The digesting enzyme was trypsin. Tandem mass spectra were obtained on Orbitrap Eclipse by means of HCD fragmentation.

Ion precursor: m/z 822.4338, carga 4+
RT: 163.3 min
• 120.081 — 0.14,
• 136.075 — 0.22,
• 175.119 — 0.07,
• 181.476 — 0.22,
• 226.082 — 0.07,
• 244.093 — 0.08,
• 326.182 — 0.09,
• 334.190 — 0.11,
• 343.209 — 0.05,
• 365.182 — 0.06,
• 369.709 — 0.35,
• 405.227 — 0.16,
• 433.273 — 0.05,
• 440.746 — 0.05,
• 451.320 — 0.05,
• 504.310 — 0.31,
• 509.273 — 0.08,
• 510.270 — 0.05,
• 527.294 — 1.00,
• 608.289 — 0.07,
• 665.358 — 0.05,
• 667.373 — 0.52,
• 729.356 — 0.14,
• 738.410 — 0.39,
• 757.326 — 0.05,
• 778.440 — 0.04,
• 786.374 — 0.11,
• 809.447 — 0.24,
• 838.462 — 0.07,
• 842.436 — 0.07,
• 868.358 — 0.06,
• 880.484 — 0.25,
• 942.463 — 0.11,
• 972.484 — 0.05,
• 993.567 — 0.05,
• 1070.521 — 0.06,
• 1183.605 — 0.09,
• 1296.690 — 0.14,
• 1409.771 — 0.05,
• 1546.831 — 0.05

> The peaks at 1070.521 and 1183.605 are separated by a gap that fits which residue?
The interval measures 113.084 and matches leucine or isoleucine (L/I), residue mass 113.084.

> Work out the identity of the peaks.
175.119  y1 +R
343.209  y3 +PA
527.294  y5 +PS
786.374  y8 +SGD
942.463  y10 +GV
1070.521  y11 +Q
1183.605  y12 +L
1296.690  y13 +L
1409.771  y14 +I
1546.831  y15 +H
433.273  b2 +(tmtpro)-AG
504.310  b3 +A
667.373  b4 +Y
738.410  b5 +A
809.447  b6 +A
880.484  b7 +A
993.567  b8 +L
326.182  y3-NH3
510.270  y5-NH3
244.093  int(QD)
136.075  Imm-Y

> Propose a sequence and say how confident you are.
(tmtpro)-AGAYAAALQGYQDGVHILLQGVSGDPSPAR
Conf.: confident

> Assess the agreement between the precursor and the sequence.
Error in ppm: -0.2 (calculated m/z 822.4339).

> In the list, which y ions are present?
y1, y3, y5, y8, y10, y11, y12, y13, y14 and y15.

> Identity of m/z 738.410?
For m/z 738.410, the assignment is b5: the first 5 residues (AGAYA), charge 1+.